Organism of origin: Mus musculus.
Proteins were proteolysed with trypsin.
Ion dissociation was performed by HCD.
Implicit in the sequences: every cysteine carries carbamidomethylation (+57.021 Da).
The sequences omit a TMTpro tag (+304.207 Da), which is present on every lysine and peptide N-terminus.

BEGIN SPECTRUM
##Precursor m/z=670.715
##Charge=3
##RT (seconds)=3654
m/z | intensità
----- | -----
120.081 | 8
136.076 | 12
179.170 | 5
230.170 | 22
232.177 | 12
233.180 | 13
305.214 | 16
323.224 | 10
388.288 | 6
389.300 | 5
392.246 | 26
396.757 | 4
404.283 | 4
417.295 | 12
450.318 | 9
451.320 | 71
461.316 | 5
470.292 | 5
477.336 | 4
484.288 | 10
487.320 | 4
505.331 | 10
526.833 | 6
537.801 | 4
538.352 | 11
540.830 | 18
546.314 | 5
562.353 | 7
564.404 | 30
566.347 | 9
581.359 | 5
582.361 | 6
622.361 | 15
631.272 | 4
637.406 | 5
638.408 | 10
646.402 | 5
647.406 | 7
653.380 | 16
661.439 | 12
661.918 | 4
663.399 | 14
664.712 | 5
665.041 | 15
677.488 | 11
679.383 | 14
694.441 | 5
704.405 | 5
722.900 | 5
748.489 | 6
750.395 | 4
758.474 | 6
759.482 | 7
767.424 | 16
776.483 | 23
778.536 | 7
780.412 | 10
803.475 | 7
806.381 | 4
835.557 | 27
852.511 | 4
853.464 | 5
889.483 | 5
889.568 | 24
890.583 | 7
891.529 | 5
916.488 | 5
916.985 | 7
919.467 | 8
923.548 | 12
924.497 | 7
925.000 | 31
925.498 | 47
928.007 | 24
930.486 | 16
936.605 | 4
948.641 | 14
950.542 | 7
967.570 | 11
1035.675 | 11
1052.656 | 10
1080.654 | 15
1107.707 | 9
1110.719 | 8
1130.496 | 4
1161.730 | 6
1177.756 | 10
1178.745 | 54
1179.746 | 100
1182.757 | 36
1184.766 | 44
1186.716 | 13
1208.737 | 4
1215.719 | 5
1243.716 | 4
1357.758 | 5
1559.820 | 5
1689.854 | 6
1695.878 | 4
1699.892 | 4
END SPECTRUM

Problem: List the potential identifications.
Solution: RPYVFIYNSDK
Probability correct: 0.99
Lower-ranked matches: none

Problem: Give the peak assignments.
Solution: 451.320 y1, 566.347 y2, 653.380 y3, 767.424 y4, 930.486 y5, 461.316 b1, 967.570 b5, 484.288 b5(2+), 1080.654 b6, 540.830 b6(2+), 1243.716 b7, 622.361 b7(2+), 1357.758 b8, 679.383 b8(2+), 722.900 b9(2+), 1559.820 b10, 780.412 b10(2+), 750.395 y4-NH3, 704.405 b3-NH3, 803.475 b4-NH3, 950.542 b5-NH3, 1052.656 a6, 1215.719 a7, 664.712 prec-H2O(3+), 665.041 prec-NH3(3+), 120.081 imm. F, 136.076 imm. Y, 305.214 intact tag

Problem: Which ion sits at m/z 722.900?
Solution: The signal at m/z 722.900 is annotated b9(2+): the first 9 residues (RPYVFIYNS), charge 2+.

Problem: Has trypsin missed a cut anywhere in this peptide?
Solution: No.

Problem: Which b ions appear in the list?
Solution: b1, b5, b6, b7, b8, b9 and b10.